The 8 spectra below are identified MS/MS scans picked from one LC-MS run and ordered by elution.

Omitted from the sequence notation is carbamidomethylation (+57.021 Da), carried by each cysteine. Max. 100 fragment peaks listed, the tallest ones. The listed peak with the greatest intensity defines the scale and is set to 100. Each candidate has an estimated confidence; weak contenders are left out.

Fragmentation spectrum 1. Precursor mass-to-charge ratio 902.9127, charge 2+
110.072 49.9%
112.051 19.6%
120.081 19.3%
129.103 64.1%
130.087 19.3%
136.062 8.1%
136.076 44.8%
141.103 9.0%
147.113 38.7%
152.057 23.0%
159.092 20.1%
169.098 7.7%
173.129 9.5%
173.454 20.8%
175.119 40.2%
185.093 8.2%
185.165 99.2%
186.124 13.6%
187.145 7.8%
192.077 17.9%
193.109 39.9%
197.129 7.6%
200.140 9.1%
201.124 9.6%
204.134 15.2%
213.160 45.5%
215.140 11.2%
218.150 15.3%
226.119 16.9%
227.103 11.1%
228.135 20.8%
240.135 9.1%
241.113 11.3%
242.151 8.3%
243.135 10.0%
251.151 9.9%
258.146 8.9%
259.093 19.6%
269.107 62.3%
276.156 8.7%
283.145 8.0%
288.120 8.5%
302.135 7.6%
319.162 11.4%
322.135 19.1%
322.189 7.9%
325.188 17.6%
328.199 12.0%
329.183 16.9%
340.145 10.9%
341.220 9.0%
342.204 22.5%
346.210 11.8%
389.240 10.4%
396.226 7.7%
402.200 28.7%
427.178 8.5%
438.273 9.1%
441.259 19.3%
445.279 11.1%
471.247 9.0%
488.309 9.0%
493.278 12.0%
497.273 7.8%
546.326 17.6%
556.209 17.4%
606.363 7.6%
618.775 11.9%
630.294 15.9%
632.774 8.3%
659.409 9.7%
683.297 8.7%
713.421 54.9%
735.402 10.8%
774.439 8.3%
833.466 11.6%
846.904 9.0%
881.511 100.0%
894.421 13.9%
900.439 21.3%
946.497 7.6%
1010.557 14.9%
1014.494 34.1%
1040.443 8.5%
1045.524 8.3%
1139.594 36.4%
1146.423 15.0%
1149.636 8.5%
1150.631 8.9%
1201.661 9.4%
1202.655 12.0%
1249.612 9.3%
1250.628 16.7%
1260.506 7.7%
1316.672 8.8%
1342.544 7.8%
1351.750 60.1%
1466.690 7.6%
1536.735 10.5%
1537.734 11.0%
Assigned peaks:
110.072 H immonium
129.103 y1-18
130.087 y1-17
147.113 y1
200.140 y2-18
201.124 y2-17
218.150 y2
241.113 a2
269.107 b2
288.120 int ASE
322.135 b3-18
328.199 y3-18
329.183 y3-17
340.145 b3
346.210 y3
427.178 b4
445.279 y4
546.326 y5
659.409 y6
774.439 y7
1146.423 b10
1249.612 y11
1342.544 b12-18
1536.735 y14
1537.734 y14+i
Peptide candidates: {"HMASESCIDDITVQAK": "almost certain, 99%"}
Mods: only the fixed ones | Formula: C73H121N21O28S2 | Theoretical neutral mass: 1803.8131 Da | Precursor mass error: -1.3 ppm | Explained intensity: 26% | Bonds covered: 11 of 15

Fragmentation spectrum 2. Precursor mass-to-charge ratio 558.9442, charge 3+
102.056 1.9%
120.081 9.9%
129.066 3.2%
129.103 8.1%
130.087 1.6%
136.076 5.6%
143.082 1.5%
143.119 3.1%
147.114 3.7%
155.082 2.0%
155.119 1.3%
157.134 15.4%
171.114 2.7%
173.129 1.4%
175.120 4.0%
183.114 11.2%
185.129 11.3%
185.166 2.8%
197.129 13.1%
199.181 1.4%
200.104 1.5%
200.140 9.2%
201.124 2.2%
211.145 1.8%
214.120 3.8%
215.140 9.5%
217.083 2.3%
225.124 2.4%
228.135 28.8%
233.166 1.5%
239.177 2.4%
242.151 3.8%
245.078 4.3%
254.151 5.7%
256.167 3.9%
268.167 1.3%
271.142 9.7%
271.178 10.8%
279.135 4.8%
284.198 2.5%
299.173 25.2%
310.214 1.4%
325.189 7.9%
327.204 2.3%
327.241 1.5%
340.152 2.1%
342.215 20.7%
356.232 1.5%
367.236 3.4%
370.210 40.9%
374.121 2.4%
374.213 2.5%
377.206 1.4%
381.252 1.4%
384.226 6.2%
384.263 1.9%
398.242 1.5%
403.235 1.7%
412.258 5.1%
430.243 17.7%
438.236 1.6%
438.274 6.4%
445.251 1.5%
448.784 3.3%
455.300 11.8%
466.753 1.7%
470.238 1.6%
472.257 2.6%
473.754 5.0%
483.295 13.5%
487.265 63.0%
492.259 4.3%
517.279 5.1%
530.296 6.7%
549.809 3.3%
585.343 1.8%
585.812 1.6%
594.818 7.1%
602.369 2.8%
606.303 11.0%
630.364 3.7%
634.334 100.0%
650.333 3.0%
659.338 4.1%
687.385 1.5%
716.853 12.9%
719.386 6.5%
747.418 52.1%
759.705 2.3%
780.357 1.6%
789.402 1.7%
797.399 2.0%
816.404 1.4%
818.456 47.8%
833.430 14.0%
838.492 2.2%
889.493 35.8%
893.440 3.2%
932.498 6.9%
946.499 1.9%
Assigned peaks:
102.056 a1
129.103 y1-18
130.087 y1-17
147.114 y1
215.140 a2
225.124 b2-18
340.152 b3-18
377.206 y3
438.236 y7^2
473.754 y8^2
530.296 y9^2
585.812 y10-18^2
594.818 y10^2
650.333 y11-18^2
659.338 y11^2
716.853 y12^2
946.499 y8
Peptide candidates: {"EIDEELANLRDTEK": "highly likely, 90%"}
Mods: none | Formula: C69H115N19O29 | Theoretical neutral mass: 1673.8108 Da | Precursor mass error: -0.0 ppm | Explained intensity: 9% | Bonds covered: 8 of 13
Likely interfering peptide: AGVAAIFGPGTR (2+), giving b2 129.066, y1 175.120, b3 228.135, b4 299.173, b5 370.210, y4 430.243, b6 483.295, y5 487.265, b7 630.364, y6 634.334, b8 687.385, y7 747.418, y8 818.456, y9 889.493

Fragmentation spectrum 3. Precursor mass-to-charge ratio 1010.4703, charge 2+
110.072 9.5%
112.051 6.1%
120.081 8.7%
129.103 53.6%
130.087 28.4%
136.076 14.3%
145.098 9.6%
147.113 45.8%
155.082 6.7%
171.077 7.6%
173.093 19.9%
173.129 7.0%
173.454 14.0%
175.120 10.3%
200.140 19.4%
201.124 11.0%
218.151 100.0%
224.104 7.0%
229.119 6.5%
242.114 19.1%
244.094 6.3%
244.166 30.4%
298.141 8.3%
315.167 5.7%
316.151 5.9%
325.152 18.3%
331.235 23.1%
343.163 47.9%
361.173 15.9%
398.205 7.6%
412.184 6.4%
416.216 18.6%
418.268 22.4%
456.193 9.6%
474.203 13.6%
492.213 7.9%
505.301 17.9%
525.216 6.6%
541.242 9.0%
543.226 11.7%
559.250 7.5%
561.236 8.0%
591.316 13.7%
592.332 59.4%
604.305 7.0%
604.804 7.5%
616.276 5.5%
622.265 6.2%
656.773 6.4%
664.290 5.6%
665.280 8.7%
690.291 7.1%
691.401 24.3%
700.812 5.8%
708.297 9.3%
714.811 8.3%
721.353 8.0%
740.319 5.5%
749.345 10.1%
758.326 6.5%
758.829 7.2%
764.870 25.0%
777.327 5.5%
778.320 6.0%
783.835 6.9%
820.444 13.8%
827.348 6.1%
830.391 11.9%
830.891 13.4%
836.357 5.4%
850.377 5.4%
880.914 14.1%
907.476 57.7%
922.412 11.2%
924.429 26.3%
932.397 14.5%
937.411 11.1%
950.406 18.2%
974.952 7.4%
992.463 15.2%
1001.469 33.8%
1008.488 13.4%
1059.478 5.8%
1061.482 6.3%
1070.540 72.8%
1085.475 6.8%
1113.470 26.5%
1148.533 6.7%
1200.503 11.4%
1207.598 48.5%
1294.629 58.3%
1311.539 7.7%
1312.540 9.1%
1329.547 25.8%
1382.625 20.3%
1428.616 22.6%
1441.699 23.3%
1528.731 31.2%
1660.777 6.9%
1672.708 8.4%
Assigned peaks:
110.072 H immonium
120.081 F immonium
129.103 y1-18
130.087 y1-17
136.076 Y immonium
145.098 a2
147.113 y1
155.082 b2-18
173.093 b2
200.140 y2-18
201.124 y2-17
218.151 y2
229.119 int EV
242.114 b3-18
298.141 int SEV-18
316.151 int SEV
331.235 y3
343.163 b4-18
361.173 b4
418.268 y4
474.203 b5-18
492.213 b5
505.301 y5
561.236 b6-18
592.332 y6
604.305 y11^2
604.804 y11^2+i
665.280 b12^2
691.401 y7
714.811 b13^2
721.353 y13^2
758.326 b14^2
758.829 b14^2+i
764.870 y14^2
820.444 y8
830.391 y15^2
830.891 y15^2+i
836.357 b16-18^2
880.914 y16^2
907.476 y9
922.412 a9
924.429 y17^2
932.397 b9-18
950.406 b9
974.952 y18^2
1001.469 prec-18^2
1070.540 y10
1085.475 a10
1113.470 b10
1200.503 b11
1207.598 y11
1294.629 y12
1311.539 b12-18
1312.540 b12-18+i
1329.547 b12
1428.616 b13
1441.699 y13
1528.731 y14
Peptide candidates: {"ATSTMSFSHYSEVSSSIAK": "almost certain, 99%"}
Mods: none | Formula: C86H134N22O32S | Theoretical neutral mass: 2018.9255 Da | Precursor mass error: +0.3 ppm | Explained intensity: 76% | Bonds covered: 18 of 18

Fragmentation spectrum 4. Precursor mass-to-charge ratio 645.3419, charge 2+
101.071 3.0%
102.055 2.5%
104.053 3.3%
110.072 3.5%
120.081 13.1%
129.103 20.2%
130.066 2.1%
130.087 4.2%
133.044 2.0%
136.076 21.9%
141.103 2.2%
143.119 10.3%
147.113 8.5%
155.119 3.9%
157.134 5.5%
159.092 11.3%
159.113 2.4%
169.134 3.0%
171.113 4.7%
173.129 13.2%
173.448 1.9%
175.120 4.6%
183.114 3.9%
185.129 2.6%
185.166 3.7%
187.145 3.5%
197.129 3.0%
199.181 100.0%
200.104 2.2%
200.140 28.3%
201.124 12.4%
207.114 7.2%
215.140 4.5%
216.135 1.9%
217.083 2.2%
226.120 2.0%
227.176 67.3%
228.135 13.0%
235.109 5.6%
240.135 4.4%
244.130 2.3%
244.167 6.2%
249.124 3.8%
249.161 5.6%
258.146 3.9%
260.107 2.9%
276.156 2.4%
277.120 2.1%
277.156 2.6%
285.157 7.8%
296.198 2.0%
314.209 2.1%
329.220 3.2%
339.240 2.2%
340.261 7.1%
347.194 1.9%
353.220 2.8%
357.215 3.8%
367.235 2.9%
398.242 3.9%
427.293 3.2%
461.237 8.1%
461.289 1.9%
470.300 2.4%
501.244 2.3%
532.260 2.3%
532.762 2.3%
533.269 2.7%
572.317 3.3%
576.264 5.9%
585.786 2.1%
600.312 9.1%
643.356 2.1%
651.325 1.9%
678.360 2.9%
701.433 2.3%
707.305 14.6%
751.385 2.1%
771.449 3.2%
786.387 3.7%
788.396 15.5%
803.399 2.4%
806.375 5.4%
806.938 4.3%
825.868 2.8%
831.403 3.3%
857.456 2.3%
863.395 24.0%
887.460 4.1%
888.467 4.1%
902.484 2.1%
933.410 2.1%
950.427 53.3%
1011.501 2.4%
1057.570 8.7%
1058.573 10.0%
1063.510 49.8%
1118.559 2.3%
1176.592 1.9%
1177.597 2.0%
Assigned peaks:
102.055 E immonium
104.053 M immonium
129.103 y1-18
130.087 y1-17
147.113 y1
173.129 int IS-28
183.114 int IS-18
199.181 a2
201.124 int IS
226.120 int SGV-18
227.176 b2
244.130 int SGV
258.146 y2-18
276.156 y2
296.198 int IIS-18
314.209 int IIS
340.261 b3
347.194 y3
357.215 int ISGV
427.293 b4
461.237 y4
532.260 y10^2
532.762 y10^2+i
533.269 y10^2+2i
576.264 y5
707.305 y6
806.375 y7
863.395 y8
933.410 y9-17
950.427 y9
1063.510 y10
1176.592 y11
1177.597 y11+i
Peptide candidates: {"IIISGVMDNAEK": "almost certain, 99%"}
Mods: none | Formula: C55H96N14O19S | Theoretical neutral mass: 1288.6697 Da | Precursor mass error: -0.3 ppm | Explained intensity: 57% | Bonds covered: 11 of 11

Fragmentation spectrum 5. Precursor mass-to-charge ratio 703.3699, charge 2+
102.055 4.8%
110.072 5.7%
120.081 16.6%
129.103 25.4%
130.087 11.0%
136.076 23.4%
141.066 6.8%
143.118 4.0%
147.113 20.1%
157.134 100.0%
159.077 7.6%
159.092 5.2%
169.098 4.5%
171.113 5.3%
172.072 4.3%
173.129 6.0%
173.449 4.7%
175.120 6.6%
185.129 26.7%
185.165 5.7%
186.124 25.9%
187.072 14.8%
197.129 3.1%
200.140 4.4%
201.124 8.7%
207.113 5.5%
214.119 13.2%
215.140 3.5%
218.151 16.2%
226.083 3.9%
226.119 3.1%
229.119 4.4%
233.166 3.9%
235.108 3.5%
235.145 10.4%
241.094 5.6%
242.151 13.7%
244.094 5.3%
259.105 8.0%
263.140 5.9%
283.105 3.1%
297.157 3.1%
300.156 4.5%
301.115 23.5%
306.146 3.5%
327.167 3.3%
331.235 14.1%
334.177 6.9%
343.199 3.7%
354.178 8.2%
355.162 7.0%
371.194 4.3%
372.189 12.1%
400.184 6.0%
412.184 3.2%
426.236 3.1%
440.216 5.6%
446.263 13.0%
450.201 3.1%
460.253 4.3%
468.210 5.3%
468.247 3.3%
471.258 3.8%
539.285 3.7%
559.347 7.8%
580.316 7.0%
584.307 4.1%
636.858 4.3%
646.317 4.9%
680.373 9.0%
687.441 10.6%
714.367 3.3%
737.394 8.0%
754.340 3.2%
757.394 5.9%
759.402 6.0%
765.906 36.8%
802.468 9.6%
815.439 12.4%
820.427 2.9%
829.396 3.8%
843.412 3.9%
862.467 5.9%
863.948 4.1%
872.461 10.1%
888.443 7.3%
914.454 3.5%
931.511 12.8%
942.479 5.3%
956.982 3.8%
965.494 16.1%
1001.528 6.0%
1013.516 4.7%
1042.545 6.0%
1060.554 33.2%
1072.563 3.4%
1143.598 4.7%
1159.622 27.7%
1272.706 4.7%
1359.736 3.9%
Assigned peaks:
102.055 E immonium
136.076 Y immonium
175.120 y1
235.145 a2
263.140 b2
334.177 b3
460.253 y4
646.317 y6
759.402 y7
888.443 y8
1001.528 y9
1072.563 y10
1143.598 y11
Peptide candidates: {"VYAALELADGEVR": "highly likely, 90%"}
Mods: none | Formula: C62H100N16O21 | Theoretical neutral mass: 1404.7249 Da | Precursor mass error: +0.3 ppm | Explained intensity: 10% | Bonds covered: 8 of 12

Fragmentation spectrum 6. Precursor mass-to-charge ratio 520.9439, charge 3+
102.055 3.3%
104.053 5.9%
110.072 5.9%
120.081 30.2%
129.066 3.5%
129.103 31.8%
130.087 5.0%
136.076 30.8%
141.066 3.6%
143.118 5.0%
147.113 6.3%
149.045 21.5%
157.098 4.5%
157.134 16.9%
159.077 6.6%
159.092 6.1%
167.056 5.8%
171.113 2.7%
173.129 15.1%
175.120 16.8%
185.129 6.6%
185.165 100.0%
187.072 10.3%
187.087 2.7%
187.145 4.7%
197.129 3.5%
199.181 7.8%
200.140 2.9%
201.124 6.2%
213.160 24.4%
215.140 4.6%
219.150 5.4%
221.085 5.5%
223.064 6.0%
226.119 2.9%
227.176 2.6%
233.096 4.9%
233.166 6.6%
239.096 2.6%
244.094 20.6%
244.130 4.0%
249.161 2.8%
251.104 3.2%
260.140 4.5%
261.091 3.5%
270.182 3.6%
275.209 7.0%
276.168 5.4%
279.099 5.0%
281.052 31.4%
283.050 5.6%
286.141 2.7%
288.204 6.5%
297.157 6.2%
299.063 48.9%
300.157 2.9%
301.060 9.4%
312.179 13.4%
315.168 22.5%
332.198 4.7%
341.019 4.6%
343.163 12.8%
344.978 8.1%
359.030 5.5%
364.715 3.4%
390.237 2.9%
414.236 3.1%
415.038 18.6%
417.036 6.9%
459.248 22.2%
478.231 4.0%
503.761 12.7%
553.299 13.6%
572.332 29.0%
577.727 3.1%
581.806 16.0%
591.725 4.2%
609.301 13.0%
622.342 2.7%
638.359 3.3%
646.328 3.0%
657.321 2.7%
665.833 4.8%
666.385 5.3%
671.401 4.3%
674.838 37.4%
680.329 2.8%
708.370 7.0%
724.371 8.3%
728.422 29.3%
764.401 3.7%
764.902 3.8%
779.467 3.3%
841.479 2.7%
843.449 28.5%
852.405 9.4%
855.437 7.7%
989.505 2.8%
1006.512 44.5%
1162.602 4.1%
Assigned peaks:
102.055 E immonium
110.072 H immonium
120.081 F immonium
129.103 int VG-28
136.076 Y immonium
157.098 int VG
159.077 int GE-28
175.120 y1
185.165 a2
187.072 int GE
213.160 b2
244.094 int GEG
251.104 int YD-28
270.182 b3
279.099 int YD
286.141 int VGE
312.179 y2
343.163 int VGEG
364.715 y6^2
459.248 y3
503.761 y8^2
553.299 y9^2
572.332 y4
581.806 y10^2
646.328 y11^2
665.833 y12-18^2
671.401 y5
674.838 y12^2
724.371 y13^2
728.422 y6
843.449 y7
989.505 b10
1006.512 y8
1162.602 y10
Peptide candidates: {"LVGEGVYDGVLFHR": "almost certain, 99%"}
Mods: none | Formula: C72H109N19O20 | Theoretical neutral mass: 1559.8096 Da | Precursor mass error: +0.2 ppm | Explained intensity: 56% | Bonds covered: 13 of 13

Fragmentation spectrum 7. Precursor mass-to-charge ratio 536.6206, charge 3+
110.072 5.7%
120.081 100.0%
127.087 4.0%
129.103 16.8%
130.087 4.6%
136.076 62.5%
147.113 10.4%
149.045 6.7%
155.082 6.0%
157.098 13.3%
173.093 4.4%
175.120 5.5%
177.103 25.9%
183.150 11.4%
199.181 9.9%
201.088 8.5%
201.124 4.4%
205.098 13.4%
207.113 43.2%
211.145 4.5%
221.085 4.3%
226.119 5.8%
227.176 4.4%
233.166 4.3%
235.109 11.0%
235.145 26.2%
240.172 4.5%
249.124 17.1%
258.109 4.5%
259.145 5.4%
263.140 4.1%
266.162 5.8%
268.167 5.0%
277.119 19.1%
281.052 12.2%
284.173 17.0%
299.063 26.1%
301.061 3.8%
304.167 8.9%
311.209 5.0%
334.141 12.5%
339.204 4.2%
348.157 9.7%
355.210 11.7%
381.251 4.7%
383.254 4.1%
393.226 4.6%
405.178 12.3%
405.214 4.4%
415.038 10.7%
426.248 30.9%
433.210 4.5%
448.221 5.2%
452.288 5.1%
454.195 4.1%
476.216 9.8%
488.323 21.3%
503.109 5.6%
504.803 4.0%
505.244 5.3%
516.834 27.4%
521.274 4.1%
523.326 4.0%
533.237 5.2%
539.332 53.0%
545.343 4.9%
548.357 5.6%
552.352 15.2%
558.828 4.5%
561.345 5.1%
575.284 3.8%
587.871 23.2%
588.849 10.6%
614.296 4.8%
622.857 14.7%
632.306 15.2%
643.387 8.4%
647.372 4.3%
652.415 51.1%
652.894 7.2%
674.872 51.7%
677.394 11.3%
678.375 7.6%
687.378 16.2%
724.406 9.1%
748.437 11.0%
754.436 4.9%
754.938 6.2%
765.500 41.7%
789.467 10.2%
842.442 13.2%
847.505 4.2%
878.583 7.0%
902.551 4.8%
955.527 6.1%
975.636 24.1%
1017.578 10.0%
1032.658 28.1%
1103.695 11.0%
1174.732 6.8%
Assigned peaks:
129.103 y1-18
130.087 y1-17
136.076 Y immonium
147.113 y1
207.113 a2
235.109 b2
545.343 y4
558.828 y9^2
622.857 y11^2
678.375 y12-18^2
687.378 y12^2
789.467 y6
902.551 y7
1017.578 y8
Peptide candidates: {"AYEGAVDLLMEIRK": "almost certain, 99%"}
Mods: none | Formula: C71H118N18O22S | Theoretical neutral mass: 1606.8389 Da | Precursor mass error: +0.7 ppm | Explained intensity: 17% | Bonds covered: 8 of 13
Likely interfering peptide: VGFEAAGPILIIAAHK (3+), giving b2 157.098, y2 284.173, b3 304.167, y3 355.210, y4 426.248, b4 433.210, y5 539.332, b6 575.284, b7 632.306, y6 652.415, y7 765.500, b9 842.442, y8 878.583, b10 955.527, y9 975.636, y10 1032.658, y11 1103.695, y12 1174.732

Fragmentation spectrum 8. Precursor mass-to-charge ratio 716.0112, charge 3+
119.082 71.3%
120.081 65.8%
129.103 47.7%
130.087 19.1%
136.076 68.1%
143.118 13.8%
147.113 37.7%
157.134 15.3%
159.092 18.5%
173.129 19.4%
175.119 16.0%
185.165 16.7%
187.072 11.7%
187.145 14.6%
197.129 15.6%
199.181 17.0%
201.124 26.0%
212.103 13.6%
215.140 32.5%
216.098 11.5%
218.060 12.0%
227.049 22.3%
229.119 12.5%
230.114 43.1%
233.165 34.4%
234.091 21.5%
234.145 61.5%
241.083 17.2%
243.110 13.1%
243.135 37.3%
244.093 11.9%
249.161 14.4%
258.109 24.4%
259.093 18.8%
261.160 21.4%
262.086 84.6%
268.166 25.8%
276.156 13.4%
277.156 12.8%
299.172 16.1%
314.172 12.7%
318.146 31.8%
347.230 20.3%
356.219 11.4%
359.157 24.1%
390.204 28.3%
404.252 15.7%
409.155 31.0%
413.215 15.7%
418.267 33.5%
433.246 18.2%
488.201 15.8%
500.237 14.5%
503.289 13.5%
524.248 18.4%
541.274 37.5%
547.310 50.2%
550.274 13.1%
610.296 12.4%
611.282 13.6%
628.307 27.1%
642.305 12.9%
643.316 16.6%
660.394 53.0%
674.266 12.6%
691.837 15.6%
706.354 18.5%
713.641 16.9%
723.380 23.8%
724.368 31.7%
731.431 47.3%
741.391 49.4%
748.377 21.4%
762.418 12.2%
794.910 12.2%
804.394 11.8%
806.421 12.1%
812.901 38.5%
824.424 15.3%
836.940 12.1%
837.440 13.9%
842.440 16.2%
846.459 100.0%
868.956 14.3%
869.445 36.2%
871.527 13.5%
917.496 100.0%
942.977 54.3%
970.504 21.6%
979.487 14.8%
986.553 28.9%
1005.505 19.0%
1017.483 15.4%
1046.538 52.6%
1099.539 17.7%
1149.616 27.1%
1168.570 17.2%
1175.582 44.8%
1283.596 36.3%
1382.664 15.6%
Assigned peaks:
120.081 F immonium
129.103 y1-18
130.087 y1-17
136.076 Y immonium
147.113 y1
234.091 a2
262.086 b2
276.156 y2
356.219 int IEL
390.204 int FIE
404.252 y3
409.155 b3
503.289 int FIEL
642.305 y10^2
691.837 y11^2
748.377 y12^2
762.418 y6
804.394 y13-17^2
812.901 y13^2
869.445 y14^2
942.977 y15^2
1005.505 y8
1168.570 y9
1283.596 y10
1382.664 y11
Peptide candidates: {"TCFIELVDYNENMLKEK": "almost certain, 99%"}
Mods: only the fixed ones | Formula: C94H148N22O31S2 | Theoretical neutral mass: 2145.0122 Da | Precursor mass error: -0.2 ppm | Explained intensity: 29% | Bonds covered: 12 of 16
Likely interfering peptide: LGQNQSITQEEADALEAISK (3+), giving y2 234.145, b3 299.172, y3 347.230, b4 413.215, y4 418.267, b5 541.274, y5 547.310, b6 628.307, y6 660.394, y7 731.431, b7 741.391, b8 842.440, y8 846.459, y9 917.496, b9 970.504, y10 1046.538, b10 1099.539, y11 1175.582

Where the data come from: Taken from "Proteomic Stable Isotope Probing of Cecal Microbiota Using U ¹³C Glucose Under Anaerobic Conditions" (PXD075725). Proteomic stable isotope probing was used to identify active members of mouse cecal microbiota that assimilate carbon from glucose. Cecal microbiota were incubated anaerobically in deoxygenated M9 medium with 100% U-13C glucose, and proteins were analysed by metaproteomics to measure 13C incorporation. The sample: organism: mouse cecal microbiota; treatment: 100% U-13C glucose labelling; medium: deoxygenated M9 medium with 0.3 g/L sodium thioglycolate; setting: anaerobic incubation. Proteolysis: trypsin. Fragmentation was carried out by HCD, with Orbitrap Fusion Lumos as the instrument.